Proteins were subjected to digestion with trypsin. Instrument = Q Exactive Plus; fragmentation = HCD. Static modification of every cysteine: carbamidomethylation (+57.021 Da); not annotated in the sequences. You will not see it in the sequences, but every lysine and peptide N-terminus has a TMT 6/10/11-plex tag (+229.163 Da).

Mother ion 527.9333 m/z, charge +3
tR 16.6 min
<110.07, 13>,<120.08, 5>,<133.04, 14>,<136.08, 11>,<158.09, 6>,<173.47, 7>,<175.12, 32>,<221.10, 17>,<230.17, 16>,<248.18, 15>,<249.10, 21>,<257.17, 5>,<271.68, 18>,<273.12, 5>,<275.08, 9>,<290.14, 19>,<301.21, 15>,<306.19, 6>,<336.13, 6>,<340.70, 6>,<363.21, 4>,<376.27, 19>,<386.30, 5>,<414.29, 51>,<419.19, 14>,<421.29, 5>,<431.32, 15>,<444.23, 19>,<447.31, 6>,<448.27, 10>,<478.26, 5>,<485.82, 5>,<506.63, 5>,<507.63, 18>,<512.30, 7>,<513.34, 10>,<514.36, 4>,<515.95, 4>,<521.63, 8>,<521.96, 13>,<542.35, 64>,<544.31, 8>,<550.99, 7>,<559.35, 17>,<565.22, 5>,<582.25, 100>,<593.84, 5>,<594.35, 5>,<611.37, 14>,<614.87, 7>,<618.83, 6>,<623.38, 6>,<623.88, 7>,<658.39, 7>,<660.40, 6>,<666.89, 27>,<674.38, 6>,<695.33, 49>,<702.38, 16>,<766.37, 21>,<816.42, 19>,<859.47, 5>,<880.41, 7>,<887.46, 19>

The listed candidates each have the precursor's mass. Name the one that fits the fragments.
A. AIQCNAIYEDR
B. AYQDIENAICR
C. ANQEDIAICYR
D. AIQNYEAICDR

The answer is AIQCNAIYEDR, option A.

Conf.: 99%
Fragment matches: 133.04 -> imm C(cam), 136.08 -> imm Y, 158.09 -> y1-NH3, 175.12 -> y1, 230.17 -> whole tag, 273.12 -> y2-NH3, 275.08 -> CN internal, 290.14 -> y2, 301.21 -> b1, 386.30 -> a2, 414.29 -> b2, 419.19 -> y3, 514.36 -> a3, 542.35 -> b3, 565.22 -> y4-NH3, 582.25 -> y4, 674.38 -> a4, 695.33 -> y5, 702.38 -> b4, 766.37 -> y6, 816.42 -> b5, 859.47 -> a6, 880.41 -> y7, 887.46 -> b6